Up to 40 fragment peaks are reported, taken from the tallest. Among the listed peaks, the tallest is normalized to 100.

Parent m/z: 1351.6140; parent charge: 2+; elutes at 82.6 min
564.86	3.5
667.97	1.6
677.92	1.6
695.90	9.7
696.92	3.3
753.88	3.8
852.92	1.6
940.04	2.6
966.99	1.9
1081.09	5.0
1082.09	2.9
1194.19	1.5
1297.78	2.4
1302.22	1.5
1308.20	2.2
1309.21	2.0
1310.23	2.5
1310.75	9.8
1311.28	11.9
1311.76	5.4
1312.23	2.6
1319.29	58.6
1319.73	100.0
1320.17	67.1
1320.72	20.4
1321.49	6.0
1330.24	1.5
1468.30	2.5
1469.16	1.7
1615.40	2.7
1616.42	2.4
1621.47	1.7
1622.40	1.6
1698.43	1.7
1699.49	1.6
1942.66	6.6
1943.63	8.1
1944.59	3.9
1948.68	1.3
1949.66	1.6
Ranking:
1) (+229.16)-FSTMPFM(+15.99)FC(+57.02)NINNVC(+57.02)NFASR | good
Modified residues: a TMT 6/10/11-plex tag on the N-terminus, oxidation on M7, carbamidomethylation on C9 and carbamidomethylation on C15; Chemical formula: C115[13C]4H177N30[15N]O33S4; Calculated monoisotopic mass: 2701.2112 Da; Intensity explained: 14%; Backbone bonds with an ion: 10 of 19; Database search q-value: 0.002; Source protein: Collagen alpha-5(IV) chain (COL4A5, P29400)
Peak identities:
564.86,b3
677.92,b4-H2O
695.90,b4
696.92,b4 isotope
753.88,y6
852.92,y7
940.04,b6
966.99,y8
1081.09,y9
1082.09,y9 isotope
1308.20,y11
1309.21,y11 isotope
1468.30,y12
1469.16,y12 isotope
1615.40,y13
1616.42,y13 isotope
1621.47,b11
1622.40,b11 isotope

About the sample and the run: The material is from Homo sapiens. Experimental condition: material: lens capsule; fraction: 40% acetonitrile elution step. The protein sample was treated with trypsin for digestion. Instrument: Orbitrap Fusion; fragmentation: CID. The fragment scans are low resolution (about ±0.5 m/z).